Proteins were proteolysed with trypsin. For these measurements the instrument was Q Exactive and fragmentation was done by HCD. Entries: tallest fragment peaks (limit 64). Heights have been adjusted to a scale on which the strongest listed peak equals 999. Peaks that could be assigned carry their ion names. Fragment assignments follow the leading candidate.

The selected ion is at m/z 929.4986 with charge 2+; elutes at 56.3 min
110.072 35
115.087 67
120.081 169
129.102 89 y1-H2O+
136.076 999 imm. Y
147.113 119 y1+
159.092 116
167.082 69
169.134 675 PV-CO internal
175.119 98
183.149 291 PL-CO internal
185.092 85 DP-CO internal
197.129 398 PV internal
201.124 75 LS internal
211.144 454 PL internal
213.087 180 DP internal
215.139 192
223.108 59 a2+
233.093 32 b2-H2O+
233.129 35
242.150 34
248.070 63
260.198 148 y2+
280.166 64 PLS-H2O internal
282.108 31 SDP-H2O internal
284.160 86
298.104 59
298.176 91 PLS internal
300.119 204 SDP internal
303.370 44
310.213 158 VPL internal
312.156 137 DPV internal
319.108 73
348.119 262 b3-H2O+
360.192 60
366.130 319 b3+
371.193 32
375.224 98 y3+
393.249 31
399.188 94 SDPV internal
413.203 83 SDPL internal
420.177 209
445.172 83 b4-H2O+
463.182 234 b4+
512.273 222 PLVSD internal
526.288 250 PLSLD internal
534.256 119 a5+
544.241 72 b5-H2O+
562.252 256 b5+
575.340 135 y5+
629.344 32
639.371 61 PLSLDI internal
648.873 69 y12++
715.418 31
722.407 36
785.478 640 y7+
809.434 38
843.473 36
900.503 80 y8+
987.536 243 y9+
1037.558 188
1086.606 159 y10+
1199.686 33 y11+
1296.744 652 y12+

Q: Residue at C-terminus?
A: Lysine, symbol K.

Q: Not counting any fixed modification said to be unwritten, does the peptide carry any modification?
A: The answer is no.

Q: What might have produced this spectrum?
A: YSDPVPLVSDPLSLDIK (99%)